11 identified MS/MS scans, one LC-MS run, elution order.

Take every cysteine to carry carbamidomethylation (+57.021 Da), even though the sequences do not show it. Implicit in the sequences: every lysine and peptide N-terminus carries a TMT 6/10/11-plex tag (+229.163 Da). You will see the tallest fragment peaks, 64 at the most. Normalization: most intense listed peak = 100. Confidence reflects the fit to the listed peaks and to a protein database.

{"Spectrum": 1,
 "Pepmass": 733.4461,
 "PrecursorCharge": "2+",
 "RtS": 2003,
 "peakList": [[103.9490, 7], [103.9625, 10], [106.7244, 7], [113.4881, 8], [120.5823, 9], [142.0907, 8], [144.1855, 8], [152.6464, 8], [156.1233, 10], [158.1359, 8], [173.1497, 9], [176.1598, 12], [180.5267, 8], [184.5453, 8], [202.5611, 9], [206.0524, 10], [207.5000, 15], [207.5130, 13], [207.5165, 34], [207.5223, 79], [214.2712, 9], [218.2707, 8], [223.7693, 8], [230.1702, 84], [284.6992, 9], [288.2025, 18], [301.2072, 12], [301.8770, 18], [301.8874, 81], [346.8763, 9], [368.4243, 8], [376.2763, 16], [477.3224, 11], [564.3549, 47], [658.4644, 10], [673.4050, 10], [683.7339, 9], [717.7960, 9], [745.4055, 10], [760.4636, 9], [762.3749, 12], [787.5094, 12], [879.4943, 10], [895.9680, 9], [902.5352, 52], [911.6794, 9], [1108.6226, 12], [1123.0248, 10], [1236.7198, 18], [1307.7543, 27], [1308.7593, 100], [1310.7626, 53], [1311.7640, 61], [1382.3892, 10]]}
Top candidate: AKEDSTK (high)
Neutral mass: 1464.878 Da
Residues the ladder does not order: none
Matched peaks: 376.2763 -> y1, 477.3224 -> y2, 564.3549 -> y3, 301.2072 -> b1, 658.4644 -> b2, 787.5094 -> b3, 902.5352 -> b4, 230.1702 -> intact tag

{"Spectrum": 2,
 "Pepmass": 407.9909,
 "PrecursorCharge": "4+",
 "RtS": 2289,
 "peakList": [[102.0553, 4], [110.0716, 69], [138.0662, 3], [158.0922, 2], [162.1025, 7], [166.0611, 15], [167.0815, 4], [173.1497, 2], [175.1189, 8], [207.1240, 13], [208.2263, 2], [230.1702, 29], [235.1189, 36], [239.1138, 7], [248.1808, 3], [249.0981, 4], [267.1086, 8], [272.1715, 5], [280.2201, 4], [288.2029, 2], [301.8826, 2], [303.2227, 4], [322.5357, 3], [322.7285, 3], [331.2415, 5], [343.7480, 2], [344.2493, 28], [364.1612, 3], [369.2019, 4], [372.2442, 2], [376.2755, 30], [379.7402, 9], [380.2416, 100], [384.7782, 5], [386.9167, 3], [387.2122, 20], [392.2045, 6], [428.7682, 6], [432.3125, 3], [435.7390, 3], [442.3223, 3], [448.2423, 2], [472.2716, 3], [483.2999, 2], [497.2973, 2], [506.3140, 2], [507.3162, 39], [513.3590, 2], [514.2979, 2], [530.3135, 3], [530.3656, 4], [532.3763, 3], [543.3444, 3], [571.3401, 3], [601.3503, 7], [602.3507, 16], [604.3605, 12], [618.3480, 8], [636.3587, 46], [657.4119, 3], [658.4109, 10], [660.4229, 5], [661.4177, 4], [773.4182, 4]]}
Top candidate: KGDPHEMK (very high)
Neutral mass: 1627.934 Da
Residues the ladder does not order: K1-G2
Matched peaks: 376.2755 -> y1, 507.3162 -> y2, 636.3587 -> y3, 773.4182 -> y4, 387.2122 -> y4^2, 435.7390 -> y5^2, 322.7285 -> b2^2, 380.2416 -> b3^2, 428.7682 -> b4^2, 497.2973 -> b5^2, 618.3480 -> y3-18, 207.1240 -> internal PH-28, 235.1189 -> internal PH, 239.1138 -> internal HE-28, 249.0981 -> internal HE-18, 267.1086 -> internal HE, 364.1612 -> internal PHE, 102.0553 -> imm(E), 110.0716 -> imm(H), 230.1702 -> intact tag

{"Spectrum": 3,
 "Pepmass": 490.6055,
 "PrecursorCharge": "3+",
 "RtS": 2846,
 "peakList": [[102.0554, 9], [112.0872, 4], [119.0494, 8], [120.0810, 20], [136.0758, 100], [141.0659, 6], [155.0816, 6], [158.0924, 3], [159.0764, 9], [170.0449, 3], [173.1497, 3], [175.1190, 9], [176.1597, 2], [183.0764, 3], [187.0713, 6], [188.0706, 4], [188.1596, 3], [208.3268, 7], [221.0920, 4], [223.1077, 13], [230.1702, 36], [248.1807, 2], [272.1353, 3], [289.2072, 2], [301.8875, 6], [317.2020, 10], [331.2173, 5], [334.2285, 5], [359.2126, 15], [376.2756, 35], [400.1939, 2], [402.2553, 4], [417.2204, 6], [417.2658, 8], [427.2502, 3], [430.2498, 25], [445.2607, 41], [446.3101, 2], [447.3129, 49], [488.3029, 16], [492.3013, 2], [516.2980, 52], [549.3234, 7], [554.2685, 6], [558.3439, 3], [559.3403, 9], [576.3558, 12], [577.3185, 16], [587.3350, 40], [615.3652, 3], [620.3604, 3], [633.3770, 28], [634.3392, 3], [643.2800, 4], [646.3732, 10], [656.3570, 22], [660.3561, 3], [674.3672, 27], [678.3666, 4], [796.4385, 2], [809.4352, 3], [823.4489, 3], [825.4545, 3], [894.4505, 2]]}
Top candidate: SQAASYGEAK (very high)
Neutral mass: 1468.795 Da
Residues the ladder does not order: none
Matched peaks: 376.2756 -> y1, 447.3129 -> y2, 576.3558 -> y3, 633.3770 -> y4, 796.4385 -> y5, 317.2020 -> b1, 445.2607 -> b2, 516.2980 -> b3, 587.3350 -> b4, 674.3672 -> b5, 894.4505 -> b7, 558.3439 -> y3-18, 615.3652 -> y4-18, 427.2502 -> b2-18, 656.3570 -> b5-18, 289.2072 -> a1, 417.2658 -> a2, 488.3029 -> a3, 559.3403 -> a4, 646.3732 -> a5, 141.0659 -> internal AS-18, 159.0764 -> internal AS, 187.0713 -> internal GE, 221.0920 -> internal YG, 102.0554 -> imm(E), 136.0758 -> imm(Y), 230.1702 -> intact tag

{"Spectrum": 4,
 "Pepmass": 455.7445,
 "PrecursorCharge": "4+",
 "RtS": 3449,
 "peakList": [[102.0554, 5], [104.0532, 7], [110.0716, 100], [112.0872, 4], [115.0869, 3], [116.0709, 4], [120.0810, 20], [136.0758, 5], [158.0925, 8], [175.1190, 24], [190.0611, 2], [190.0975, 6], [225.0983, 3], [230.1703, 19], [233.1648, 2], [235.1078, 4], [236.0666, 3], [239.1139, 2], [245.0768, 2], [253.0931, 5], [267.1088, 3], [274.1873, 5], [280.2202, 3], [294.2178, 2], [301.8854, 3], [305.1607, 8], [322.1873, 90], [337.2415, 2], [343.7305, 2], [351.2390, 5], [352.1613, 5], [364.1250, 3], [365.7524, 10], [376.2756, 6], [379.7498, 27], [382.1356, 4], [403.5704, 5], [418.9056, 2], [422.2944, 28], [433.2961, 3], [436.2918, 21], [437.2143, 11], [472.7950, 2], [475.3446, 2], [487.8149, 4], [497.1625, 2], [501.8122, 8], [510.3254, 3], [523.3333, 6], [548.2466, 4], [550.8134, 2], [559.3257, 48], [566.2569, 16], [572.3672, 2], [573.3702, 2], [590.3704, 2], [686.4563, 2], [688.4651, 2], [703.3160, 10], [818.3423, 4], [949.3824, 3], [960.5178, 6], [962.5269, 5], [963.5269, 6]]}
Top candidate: KNGLMDHEDFR (very high)
Neutral mass: 1818.949 Da
Residues the ladder does not order: none
Matched peaks: 175.1190 -> y1, 322.1873 -> y2, 437.2143 -> y3, 566.2569 -> y4, 703.3160 -> y5, 352.1613 -> y5^2, 235.1078 -> y5^3, 818.3423 -> y6, 949.3824 -> y7, 294.2178 -> b1^2, 351.2390 -> b2^2, 379.7498 -> b3^2, 436.2918 -> b4^2, 501.8122 -> b5^2, 559.3257 -> b6^2, 418.9056 -> b7^3, 158.0925 -> y1-17, 305.1607 -> y2-17, 548.2466 -> y4-18, 550.8134 -> b6-17^2, 225.0983 -> internal DH-28, 239.1139 -> internal HE-28, 245.0768 -> internal ED, 253.0931 -> internal DH, 267.1088 -> internal HE, 364.1250 -> internal DHE-18, 382.1356 -> internal DHE, 497.1625 -> internal DHED, 102.0554 -> imm(E), 104.0532 -> imm(M), 110.0716 -> imm(H), 112.0872 -> imm(R-17), 120.0810 -> imm(F), 230.1703 -> intact tag

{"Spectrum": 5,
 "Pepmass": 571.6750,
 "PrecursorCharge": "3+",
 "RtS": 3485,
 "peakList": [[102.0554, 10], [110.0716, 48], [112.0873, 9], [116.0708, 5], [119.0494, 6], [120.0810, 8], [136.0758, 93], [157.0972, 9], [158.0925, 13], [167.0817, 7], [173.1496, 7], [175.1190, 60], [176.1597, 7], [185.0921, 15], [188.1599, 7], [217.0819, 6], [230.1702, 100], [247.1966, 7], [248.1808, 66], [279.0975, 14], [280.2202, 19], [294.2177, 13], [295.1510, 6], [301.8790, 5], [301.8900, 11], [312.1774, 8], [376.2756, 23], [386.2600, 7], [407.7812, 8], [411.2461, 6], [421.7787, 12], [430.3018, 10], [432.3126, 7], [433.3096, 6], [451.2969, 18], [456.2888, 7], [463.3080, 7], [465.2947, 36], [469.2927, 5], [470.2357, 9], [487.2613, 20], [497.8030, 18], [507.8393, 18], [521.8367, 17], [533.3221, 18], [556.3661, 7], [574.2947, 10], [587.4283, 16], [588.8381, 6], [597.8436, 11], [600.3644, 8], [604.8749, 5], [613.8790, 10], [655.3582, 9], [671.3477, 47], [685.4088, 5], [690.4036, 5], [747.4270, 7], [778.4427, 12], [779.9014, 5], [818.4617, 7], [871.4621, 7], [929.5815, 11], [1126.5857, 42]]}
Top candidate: KPSASLPSPSGAR (very high)
Neutral mass: 1712.003 Da
Residues the ladder does not order: P2-S3, P9-A12
Matched peaks: 175.1190 -> y1, 487.2613 -> y5, 574.2947 -> y6, 671.3477 -> y7, 871.4621 -> y9, 1126.5857 -> y12, 587.4283 -> b1, 294.2177 -> b1^2, 386.2600 -> b3^2, 421.7787 -> b4^2, 929.5815 -> b5, 465.2947 -> b5^2, 521.8367 -> b6^2, 613.8790 -> b8^2, 158.0925 -> y1-17, 470.2357 -> y5-17, 456.2888 -> b5-18^2, 604.8749 -> b8-18^2, 112.0873 -> imm(R-17), 230.1702 -> intact tag

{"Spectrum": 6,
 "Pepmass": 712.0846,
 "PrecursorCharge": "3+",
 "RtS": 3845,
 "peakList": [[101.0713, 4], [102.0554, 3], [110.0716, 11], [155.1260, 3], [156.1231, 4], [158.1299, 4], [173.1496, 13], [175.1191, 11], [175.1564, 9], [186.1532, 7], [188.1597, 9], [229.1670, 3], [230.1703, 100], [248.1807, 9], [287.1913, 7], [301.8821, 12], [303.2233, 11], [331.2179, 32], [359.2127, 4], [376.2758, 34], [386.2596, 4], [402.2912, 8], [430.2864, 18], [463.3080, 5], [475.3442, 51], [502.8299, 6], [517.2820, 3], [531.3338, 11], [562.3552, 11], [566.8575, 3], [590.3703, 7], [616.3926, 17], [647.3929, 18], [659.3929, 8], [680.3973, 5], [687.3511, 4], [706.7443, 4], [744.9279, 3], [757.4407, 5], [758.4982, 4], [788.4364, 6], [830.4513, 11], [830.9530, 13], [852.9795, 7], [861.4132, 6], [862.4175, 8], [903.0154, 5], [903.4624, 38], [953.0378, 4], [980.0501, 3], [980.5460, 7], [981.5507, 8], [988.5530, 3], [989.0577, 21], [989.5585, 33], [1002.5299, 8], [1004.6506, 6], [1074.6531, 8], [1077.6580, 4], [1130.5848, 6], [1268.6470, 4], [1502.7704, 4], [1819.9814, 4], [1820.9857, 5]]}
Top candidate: TVTQEDVQKGDVK (very high)
Neutral mass: 2133.232 Da
Residues the ladder does not order: none
Matched peaks: 376.2758 -> y1, 475.3442 -> y2, 590.3703 -> y3, 647.3929 -> y4, 1004.6506 -> y5, 502.8299 -> y5^2, 566.8575 -> y6^2, 616.3926 -> y7^2, 852.9795 -> y11^2, 331.2179 -> b1, 430.2864 -> b2, 531.3338 -> b3, 659.3929 -> b4, 788.4364 -> b5, 903.4624 -> b6, 1002.5299 -> b7, 1130.5848 -> b8, 830.4513 -> b11^2, 303.2233 -> a1, 402.2912 -> a2, 101.0713 -> imm(Q), 102.0554 -> imm(E), 230.1703 -> intact tag, 830.9530 -> b11^2 M+1

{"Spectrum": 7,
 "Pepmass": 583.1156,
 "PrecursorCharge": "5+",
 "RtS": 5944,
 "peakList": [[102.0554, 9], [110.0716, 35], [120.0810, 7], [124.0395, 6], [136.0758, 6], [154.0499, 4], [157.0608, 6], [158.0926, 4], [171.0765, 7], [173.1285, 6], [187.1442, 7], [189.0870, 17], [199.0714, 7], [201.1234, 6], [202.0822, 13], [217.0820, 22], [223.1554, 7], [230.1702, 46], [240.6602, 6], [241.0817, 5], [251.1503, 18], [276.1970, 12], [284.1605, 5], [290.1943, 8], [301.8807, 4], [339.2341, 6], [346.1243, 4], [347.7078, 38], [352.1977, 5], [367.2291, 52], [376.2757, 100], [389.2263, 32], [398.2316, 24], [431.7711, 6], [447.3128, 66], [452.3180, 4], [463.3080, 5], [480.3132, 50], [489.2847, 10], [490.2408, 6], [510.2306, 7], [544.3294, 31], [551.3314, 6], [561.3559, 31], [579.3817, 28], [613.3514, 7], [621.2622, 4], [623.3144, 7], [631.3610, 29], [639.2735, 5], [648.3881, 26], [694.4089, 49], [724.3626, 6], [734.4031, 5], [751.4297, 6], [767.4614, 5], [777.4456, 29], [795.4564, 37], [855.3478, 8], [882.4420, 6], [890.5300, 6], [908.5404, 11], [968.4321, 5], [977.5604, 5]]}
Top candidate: HLVDTISEEGDTVHLTSSISNAK (high)
Neutral mass: 2910.542 Da
Residues the ladder does not order: S7-I19
Matched peaks: 376.2757 -> y1, 447.3128 -> y2, 561.3559 -> y3, 648.3881 -> y4, 367.2291 -> b1, 480.3132 -> b2, 240.6602 -> b2^2, 579.3817 -> b3, 290.1943 -> b3^2, 694.4089 -> b4, 347.7078 -> b4^2, 795.4564 -> b5, 398.2316 -> b5^2, 908.5404 -> b6, 544.3294 -> y3-17, 631.3610 -> y4-17, 777.4456 -> b5-18, 389.2263 -> b5-18^2, 890.5300 -> b6-18, 977.5604 -> b7-18, 489.2847 -> b7-18^2, 339.2341 -> a1, 452.3180 -> a2, 767.4614 -> a5, 171.0765 -> internal TS-18, 173.1285 -> internal IS-28, 189.0870 -> internal TS, 199.0714 -> internal DT-18, 201.1234 -> internal IS, 202.0822 -> internal SN, 217.0820 -> internal DT, 223.1554 -> internal HL-28, 251.1503 -> internal HL, 346.1243 -> internal SEE, 352.1977 -> internal HLT, 102.0554 -> imm(E), 110.0716 -> imm(H), 230.1702 -> intact tag

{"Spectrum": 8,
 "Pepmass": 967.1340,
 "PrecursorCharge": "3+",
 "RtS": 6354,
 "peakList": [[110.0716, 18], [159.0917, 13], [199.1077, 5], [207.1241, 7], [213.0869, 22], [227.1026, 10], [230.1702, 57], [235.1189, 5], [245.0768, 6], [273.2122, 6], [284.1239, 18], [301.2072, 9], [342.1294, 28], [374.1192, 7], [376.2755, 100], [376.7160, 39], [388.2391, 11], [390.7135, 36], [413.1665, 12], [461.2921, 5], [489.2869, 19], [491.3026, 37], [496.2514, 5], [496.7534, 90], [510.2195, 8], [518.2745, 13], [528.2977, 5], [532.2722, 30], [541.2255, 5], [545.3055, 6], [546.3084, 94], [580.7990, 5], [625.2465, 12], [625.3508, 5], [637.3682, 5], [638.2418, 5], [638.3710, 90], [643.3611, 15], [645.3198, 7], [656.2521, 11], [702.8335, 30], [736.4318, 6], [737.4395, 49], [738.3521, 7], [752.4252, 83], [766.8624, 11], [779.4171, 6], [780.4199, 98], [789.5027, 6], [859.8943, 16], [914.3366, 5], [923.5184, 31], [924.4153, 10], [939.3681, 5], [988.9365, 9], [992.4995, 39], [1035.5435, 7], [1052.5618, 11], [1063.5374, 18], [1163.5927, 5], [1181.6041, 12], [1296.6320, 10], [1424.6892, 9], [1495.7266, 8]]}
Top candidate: ASTGPHPDAPEDAGADEEWVFDK (very high)
Neutral mass: 2898.380 Da
Residues the ladder does not order: P7-D8
Matched peaks: 376.2755 -> y1, 491.3026 -> y2, 638.3710 -> y3, 737.4395 -> y4, 923.5184 -> y5, 1052.5618 -> y6, 1181.6041 -> y7, 1296.6320 -> y8, 1424.6892 -> y10, 1495.7266 -> y11, 301.2072 -> b1, 388.2391 -> b2, 489.2869 -> b3, 546.3084 -> b4, 643.3611 -> b5, 780.4199 -> b6, 390.7135 -> b6^2, 992.4995 -> b8, 496.7534 -> b8^2, 1063.5374 -> b9, 532.2722 -> b9^2, 580.7990 -> b10^2, 645.3198 -> b11^2, 702.8335 -> b12^2, 738.3521 -> b13^2, 766.8624 -> b14^2, 859.8943 -> b16^2, 924.4153 -> b17^2, 988.9365 -> b18^2, 1035.5435 -> y6-17, 518.2745 -> y6-17^2, 1163.5927 -> y7-18, 528.2977 -> b4-18, 625.3508 -> b5-18, 273.2122 -> a1, 461.2921 -> a3, 752.4252 -> a6, 199.1077 -> internal PE-28, 207.1241 -> internal PH-28, 213.0869 -> internal PD, 227.1026 -> internal PE, 235.1189 -> internal PH, 245.0768 -> internal ED, 284.1239 -> internal PDA, 342.1294 -> internal PED, 374.1192 -> internal DEE, 413.1665 -> internal DAPE, 510.2195 -> internal PDAPE, 541.2255 -> internal PEDAGA, 625.2465 -> internal PDAPED, 110.0716 -> imm(H), 159.0917 -> imm(W), 230.1702 -> intact tag

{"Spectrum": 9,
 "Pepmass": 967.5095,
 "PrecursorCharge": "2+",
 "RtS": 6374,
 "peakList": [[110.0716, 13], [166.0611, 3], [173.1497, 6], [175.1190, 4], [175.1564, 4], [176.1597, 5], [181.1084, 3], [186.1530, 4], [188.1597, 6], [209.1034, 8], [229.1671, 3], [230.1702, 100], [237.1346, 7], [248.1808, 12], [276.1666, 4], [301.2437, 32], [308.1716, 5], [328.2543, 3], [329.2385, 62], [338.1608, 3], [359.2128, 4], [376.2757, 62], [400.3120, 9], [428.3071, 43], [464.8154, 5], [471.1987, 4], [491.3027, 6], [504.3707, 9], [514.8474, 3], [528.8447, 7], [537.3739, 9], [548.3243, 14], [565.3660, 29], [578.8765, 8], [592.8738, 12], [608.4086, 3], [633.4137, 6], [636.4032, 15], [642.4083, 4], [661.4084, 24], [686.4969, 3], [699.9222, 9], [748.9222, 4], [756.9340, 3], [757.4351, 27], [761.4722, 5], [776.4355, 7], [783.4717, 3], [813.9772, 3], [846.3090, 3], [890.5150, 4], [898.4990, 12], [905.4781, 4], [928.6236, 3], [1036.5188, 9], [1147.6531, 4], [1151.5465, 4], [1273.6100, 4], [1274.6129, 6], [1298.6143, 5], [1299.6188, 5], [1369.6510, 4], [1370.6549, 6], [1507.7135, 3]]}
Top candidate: VVHAFDMEDLGDK (very high)
Neutral mass: 1933.004 Da
Residues the ladder does not order: none
Matched peaks: 376.2757 -> y1, 491.3027 -> y2, 548.3243 -> y3, 661.4084 -> y4, 776.4355 -> y5, 905.4781 -> y6, 1036.5188 -> y7, 1151.5465 -> y8, 1298.6143 -> y9, 1369.6510 -> y10, 329.2385 -> b1, 428.3071 -> b2, 565.3660 -> b3, 636.4032 -> b4, 783.4717 -> b5, 898.4990 -> b6, 1273.6100 -> b9, 301.2437 -> a1, 400.3120 -> a2, 537.3739 -> a3, 608.4086 -> a4, 181.1084 -> internal HA-28, 209.1034 -> internal HA, 237.1346 -> internal VH, 308.1716 -> internal VHA, 471.1987 -> internal HAFD, 110.0716 -> imm(H), 230.1702 -> intact tag, 1274.6129 -> b9 M+1, 1299.6188 -> y9 M+1, 1370.6549 -> y10 M+1

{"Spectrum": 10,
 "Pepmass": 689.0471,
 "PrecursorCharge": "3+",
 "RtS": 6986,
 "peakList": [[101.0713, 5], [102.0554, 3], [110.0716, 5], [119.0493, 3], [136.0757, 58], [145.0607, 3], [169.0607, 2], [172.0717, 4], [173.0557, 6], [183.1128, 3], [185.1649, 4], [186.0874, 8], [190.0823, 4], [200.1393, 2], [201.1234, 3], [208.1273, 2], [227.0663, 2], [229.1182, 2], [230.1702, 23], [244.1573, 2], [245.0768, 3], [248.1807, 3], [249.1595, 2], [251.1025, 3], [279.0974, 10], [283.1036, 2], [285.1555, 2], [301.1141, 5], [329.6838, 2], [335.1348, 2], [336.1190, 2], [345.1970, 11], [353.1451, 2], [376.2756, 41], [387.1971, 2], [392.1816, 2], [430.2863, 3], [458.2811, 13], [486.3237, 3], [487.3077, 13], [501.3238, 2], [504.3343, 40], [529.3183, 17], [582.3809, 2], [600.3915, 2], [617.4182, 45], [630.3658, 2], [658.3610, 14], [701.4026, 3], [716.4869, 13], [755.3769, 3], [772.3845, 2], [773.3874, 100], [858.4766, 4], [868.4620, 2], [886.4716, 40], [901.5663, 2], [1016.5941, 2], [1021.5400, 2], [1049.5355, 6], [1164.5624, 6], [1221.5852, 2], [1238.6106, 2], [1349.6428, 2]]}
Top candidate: DLAEDLYDGQVLQK (very high)
Neutral mass: 2064.119 Da
Residues the ladder does not order: none
Matched peaks: 376.2756 -> y1, 504.3343 -> y2, 617.4182 -> y3, 716.4869 -> y4, 901.5663 -> y6, 1016.5941 -> y7, 345.1970 -> b1, 458.2811 -> b2, 529.3183 -> b3, 658.3610 -> b4, 773.3874 -> b5, 886.4716 -> b6, 1049.5355 -> b7, 1164.5624 -> b8, 1221.5852 -> b9, 1349.6428 -> b10, 486.3237 -> y2-18, 487.3077 -> y2-17, 244.1573 -> y2-17^2, 600.3915 -> y3-17, 755.3769 -> b5-18, 868.4620 -> b6-18, 430.2863 -> a2, 501.3238 -> a3, 630.3658 -> a4, 858.4766 -> a6, 1021.5400 -> a7, 145.0607 -> internal DG-28, 173.0557 -> internal DG, 186.0874 -> internal GQ, 201.1234 -> internal DL-28, 227.0663 -> internal ED-18, 229.1182 -> internal DL, 245.0768 -> internal ED, 251.1025 -> internal YD-28, 279.0974 -> internal YD, 285.1555 -> internal GQV, 301.1141 -> internal DGQ, 336.1190 -> internal YDG, 392.1816 -> internal DLY, 101.0713 -> imm(Q), 102.0554 -> imm(E), 136.0757 -> imm(Y), 230.1702 -> intact tag

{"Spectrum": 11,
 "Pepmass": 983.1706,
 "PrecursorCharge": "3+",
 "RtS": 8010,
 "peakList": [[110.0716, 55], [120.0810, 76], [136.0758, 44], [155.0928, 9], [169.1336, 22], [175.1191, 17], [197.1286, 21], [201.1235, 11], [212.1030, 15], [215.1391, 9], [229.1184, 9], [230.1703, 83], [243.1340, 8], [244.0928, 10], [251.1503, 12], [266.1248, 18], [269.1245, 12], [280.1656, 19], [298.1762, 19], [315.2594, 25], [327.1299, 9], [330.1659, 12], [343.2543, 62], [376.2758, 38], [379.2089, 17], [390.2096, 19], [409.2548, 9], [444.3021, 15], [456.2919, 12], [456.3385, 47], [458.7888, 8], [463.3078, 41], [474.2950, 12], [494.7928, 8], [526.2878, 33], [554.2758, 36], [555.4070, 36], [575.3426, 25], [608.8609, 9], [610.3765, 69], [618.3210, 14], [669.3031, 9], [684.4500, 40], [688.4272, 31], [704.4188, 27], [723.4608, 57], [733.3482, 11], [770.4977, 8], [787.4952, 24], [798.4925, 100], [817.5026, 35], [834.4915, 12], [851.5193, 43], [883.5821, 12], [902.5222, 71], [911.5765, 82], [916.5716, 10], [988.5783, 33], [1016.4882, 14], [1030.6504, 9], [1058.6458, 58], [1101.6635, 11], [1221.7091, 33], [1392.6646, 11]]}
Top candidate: IMTLVDPNGQGTVTFQSFIDFMTR (high)
Neutral mass: 2946.490 Da
Residues the ladder does not order: P7-V13, T14-Q16, S17-I19, F21-T23
Matched peaks: 175.1191 -> y1, 554.2758 -> y4, 669.3031 -> y5, 1016.4882 -> y8, 1392.6646 -> y11, 343.2543 -> b1, 474.2950 -> b2, 575.3426 -> b3, 688.4272 -> b4, 787.4952 -> b5, 902.5222 -> b6, 315.2594 -> a1, 269.1245 -> internal PNG, 327.1299 -> internal DPN, 120.0810 -> imm(F), 230.1703 -> intact tag

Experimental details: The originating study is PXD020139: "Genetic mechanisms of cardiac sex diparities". Sample organism: Mus musculus. Recorded for this sample: material: heart; mixed conditions: sexes and strains or genotypes in one TMT set; fraction: 3. Protease: trypsin. Precursors were fragmented using HCD; instrument: Q Exactive HF.